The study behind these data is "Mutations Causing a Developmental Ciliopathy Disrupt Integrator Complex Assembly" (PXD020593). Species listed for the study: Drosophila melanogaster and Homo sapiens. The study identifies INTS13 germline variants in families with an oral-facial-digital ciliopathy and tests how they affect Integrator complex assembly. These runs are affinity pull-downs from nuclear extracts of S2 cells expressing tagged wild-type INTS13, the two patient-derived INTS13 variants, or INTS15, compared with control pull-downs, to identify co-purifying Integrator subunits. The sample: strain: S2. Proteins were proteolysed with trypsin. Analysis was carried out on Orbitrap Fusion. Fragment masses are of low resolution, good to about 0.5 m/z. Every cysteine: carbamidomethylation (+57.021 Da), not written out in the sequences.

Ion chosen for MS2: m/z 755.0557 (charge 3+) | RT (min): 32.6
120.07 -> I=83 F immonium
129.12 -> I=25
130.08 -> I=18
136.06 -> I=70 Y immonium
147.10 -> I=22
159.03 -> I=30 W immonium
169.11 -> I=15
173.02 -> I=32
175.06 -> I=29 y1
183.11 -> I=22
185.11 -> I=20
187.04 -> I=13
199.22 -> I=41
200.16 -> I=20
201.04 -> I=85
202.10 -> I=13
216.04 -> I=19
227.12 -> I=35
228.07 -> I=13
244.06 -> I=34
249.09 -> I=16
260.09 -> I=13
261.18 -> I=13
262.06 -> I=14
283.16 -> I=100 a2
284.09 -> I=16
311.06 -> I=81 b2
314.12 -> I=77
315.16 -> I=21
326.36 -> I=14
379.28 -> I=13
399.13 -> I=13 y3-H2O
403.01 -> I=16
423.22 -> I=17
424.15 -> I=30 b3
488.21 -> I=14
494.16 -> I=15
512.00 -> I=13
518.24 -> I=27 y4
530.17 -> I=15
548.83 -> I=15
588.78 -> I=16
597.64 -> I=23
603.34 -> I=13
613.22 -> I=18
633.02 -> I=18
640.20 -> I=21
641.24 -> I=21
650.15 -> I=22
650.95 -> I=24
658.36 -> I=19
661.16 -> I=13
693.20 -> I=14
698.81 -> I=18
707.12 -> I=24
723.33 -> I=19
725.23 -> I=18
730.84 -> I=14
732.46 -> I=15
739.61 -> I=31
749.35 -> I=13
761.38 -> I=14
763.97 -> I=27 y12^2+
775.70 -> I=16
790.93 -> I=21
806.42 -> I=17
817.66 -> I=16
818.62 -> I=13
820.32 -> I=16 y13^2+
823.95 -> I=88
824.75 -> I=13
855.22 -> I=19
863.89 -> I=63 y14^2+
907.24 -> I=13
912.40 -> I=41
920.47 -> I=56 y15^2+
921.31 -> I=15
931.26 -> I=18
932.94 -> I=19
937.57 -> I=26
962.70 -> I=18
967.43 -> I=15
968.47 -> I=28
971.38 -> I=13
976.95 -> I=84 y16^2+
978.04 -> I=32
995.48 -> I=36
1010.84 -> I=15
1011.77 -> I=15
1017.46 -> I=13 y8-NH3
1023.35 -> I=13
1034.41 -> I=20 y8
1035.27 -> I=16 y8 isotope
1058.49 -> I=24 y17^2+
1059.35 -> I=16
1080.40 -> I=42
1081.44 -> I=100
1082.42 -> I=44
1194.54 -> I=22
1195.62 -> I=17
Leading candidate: FYLLSLINHQTNWDTIER [99%]
PTMs: none; Elemental formula: C104H155N27O30; Monoisotopic mass: 2262.1433 Da; Mass error: +0.9 ppm; Matched intensity: 29%; Cleavages seen: 9 of 17; Protein: Integrator complex subunit 1 (IntS1, Q9W1C5); Location: 1486-1503; Taxon: Drosophila melanogaster; Residues the ladder does not order: I7-Q10, T11-D14, T15-E17